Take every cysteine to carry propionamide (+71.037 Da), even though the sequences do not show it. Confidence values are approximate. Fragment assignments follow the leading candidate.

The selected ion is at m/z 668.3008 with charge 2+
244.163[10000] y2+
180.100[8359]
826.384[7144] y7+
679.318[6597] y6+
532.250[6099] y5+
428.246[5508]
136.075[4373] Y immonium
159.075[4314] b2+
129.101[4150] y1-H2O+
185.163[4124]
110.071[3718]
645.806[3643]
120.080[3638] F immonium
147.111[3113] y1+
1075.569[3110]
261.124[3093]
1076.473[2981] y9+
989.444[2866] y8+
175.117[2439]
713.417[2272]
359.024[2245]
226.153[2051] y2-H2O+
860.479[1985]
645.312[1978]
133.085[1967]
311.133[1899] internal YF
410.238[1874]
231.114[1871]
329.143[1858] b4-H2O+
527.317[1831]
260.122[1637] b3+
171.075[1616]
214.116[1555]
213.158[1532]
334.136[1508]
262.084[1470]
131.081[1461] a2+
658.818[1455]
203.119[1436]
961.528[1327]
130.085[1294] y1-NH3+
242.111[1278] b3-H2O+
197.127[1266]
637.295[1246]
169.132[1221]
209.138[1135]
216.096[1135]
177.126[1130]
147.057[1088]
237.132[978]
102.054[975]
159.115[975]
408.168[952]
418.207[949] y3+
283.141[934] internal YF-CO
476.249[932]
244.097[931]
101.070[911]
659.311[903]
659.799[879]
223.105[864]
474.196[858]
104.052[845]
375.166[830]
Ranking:
- TGTSYFFGGCPK (probable)
Formula: C61H86N14O18S; Precursor mass error: -7.1 ppm; Cleavages seen: 9 of 11; Order not fixed by the main ion series: T1-G2

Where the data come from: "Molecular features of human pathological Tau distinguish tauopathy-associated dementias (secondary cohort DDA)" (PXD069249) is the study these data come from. Source organism: Homo sapiens. Experimental condition: material: brain tissue, Brodmann area 39; extract: sarkosyl-insoluble fraction; clinical group: Pick's disease. The protease used was trypsin. Tandem mass spectra were obtained on Q Exactive HF by means of HCD fragmentation.